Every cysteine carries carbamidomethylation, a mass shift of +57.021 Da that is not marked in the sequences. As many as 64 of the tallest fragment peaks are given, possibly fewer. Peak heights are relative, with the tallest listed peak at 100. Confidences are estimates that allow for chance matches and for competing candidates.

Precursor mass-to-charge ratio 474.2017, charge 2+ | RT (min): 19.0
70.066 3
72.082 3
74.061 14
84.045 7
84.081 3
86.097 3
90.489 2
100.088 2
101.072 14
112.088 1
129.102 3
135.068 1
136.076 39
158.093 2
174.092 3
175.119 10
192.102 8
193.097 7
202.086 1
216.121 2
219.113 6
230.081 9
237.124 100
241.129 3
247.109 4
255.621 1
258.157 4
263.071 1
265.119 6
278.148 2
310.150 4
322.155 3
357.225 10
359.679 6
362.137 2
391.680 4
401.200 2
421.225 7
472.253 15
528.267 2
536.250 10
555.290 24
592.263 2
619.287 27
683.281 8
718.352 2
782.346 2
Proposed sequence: TYM(ox)DVM(ox)R (prob. 99%)
Modified residues: oxidation on M3 and oxidation on M6
Monoisotopic mass: 946.3888 Da
Error: +0.0 ppm
Bonds covered: 5 of 6
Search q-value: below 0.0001
Species: Homo sapiens
Neutral mass: 946.389 Da
Order taken from the database: T1-Y2
Ions assigned:
70.066 3 ?
72.082 3 V immonium
74.061 14 a_1
84.045 7 ?
84.081 3 ?
86.097 3 ?
90.489 2 ?
100.088 2 ?
101.072 14 ?
112.088 1 R-NH3 immonium
129.102 3 ?
135.068 1 ?
136.076 39 Y immonium
158.093 2 y_1-NH3
174.092 3 ?
175.119 10 y_1
192.102 8 ?
193.097 7 ?
202.086 1 ?
216.121 2 ?
219.113 6 ?
230.081 9 ?
237.124 100 a_2
241.129 3 ?
247.109 4 b_2-H2O
255.621 1 ?
258.157 4 y_2-CH4SO
263.071 1 internal-M(ox)D
265.119 6 b_2
278.148 2 ?
310.150 4 ?
322.155 3 y_2
357.225 10 y_3-CH4SO
359.679 6 ?
362.137 2 internal-M(ox)DV
391.680 4 ?
401.200 2 ?
421.225 7 y_3
472.253 15 y_4-CH4SO
528.267 2 ?
536.250 10 y_4
555.290 24 ?
592.263 2 ?
619.287 27 y_5-CH4SO
683.281 8 y_5
718.352 2 ?
782.346 2 y_6-CH4SO

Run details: The material is from Homo sapiens. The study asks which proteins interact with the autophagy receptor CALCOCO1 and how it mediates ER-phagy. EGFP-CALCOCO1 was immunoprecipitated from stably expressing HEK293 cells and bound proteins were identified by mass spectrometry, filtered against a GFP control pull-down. Sample details: strain: Flp-In T-REx HEK293; material: cell lysate; genotype: stable expression of EGFP-CALCOCO1; treatment: bait: EGFP-CALCOCO1; extract: GFP immunoprecipitate. The enzyme used for digestion was trypsin. Fragmentation: HCD; instrument: Q Exactive.